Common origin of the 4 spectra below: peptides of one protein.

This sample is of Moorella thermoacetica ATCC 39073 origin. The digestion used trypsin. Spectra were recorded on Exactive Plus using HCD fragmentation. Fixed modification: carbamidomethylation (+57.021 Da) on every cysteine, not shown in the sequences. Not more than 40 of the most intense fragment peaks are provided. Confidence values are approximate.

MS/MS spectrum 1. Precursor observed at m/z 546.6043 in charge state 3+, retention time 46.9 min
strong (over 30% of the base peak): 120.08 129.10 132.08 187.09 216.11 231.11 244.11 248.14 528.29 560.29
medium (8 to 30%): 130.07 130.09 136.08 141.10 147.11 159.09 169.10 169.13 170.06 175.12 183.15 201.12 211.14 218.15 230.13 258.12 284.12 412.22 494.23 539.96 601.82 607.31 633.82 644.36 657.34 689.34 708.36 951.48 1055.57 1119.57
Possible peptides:
* GWQFPADKTIEM[Oxidation]AK [0.99]
Assigned peaks: 147.11 y1 | 218.15 y2 | 494.23 y4 | 607.31 y5 | 708.36 y6 | 951.48 y8 | 1119.57 y10 | 560.29 y10²⁺ | 633.82 y11²⁺ | 244.11 b2 | 129.10 y1-H2O | 130.09 y1-NH3 | 201.12 y2-NH3 | 644.36 y6-CH4SO | 1055.57 y10-CH4SO | 528.29 y10-CH4SO²⁺ | 601.82 y11-CH4SO²⁺ | 689.34 y12-NH3²⁺ | 216.11 a2 | 141.10 int. PA-CO | 169.10 int. PA | 284.12 int. PAD | 412.22 int. PADK | 120.08 Imm-F | 159.09 Imm-W

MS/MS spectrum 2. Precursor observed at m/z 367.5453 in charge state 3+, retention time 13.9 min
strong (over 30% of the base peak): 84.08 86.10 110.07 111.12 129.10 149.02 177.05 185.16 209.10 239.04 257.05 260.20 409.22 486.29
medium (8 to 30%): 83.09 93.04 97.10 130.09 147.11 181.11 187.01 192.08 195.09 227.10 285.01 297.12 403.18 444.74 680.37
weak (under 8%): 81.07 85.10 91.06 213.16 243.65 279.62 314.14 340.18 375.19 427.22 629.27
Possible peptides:
* VIAHGHPELK [0.99]
Assigned peaks: 147.11 y1 | 260.20 y2 | 486.29 y4 | 243.65 y4²⁺ | 680.37 y6 | 409.22 y7²⁺ | 444.74 y8²⁺ | 213.16 b2 | 129.10 y1-H2O | 130.09 y1-NH3 | 185.16 a2 | 181.11 int. AH-CO | 195.09 int. HG | 209.10 int. AH | 227.10 int. PE | 340.18 int. PEL | 403.18 int. AHGH | 84.08 Imm-K-NH3 | 86.10 Imm-L/I | 110.07 Imm-H

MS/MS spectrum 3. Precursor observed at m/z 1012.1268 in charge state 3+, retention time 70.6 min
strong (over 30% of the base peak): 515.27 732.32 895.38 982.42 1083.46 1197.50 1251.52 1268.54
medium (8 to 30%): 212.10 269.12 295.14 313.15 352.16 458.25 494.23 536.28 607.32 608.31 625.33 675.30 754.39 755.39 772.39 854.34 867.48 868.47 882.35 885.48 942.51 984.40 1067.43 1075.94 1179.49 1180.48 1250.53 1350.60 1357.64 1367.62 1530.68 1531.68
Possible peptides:
* AAGPNTIFIGPTGCM[Oxidation]YVANTSYGCGPWR [0.99]
Assigned peaks: 458.25 y3 | 515.27 y4 | 675.30 y5 | 732.32 y6 | 895.38 y7 | 982.42 y8 | 1083.46 y9 | 1197.50 y10 | 1268.54 y11 | 1367.62 y12 | 1530.68 y13 | 625.33 b7 | 772.39 b8 | 885.48 b9 | 942.51 b10 | 1357.64 b14 | 1179.49 y10-H2O | 1180.48 y10-NH3 | 1250.53 y11-H2O | 1251.52 y11-NH3 | 1350.60 y12-NH3 | 494.23 b6-H2O | 607.32 b7-H2O | 754.39 b8-H2O | 867.48 b9-H2O | 212.10 int. PN | 269.12 int. GPN | 295.14 int. PNT-H2O | 313.15 int. PNT | 1531.68 y13 isotope

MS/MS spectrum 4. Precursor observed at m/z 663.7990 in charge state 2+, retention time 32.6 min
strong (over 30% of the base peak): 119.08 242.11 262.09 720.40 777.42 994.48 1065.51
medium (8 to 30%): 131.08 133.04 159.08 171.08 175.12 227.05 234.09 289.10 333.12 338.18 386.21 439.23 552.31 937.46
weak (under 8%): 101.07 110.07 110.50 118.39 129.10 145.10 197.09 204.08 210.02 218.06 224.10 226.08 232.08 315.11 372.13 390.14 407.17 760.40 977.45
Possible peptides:
* TCAGCGPALTYR [0.99]
Assigned peaks: 175.12 y1 | 338.18 y2 | 439.23 y3 | 552.31 y4 | 720.40 y6 | 777.42 y7 | 937.46 y8 | 994.48 y9 | 1065.51 y10 | 262.09 b2 | 333.12 b3 | 390.14 b4 | 760.40 y7-NH3 | 977.45 y9-NH3 | 315.11 b3-H2O | 372.13 b4-H2O | 234.09 a2 | 204.08 int. CA-CO | 218.06 int. GC | 232.08 int. CA | 289.10 int. CAG | 133.04 Imm-C(cam)

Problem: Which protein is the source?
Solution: Oxalate oxidoreductase subunit beta (Moth_1591, Q2RI42).

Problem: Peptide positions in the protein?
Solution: TCAGCGPALTYR (23-34), AAGPNTIFIGPTGCMYVANTSYGCGPWR (39-66), VIAHGHPELK (181-190), GWQFPADKTIEMAK (228-241).

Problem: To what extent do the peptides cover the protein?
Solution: 64 of 314 residues, which is 20%.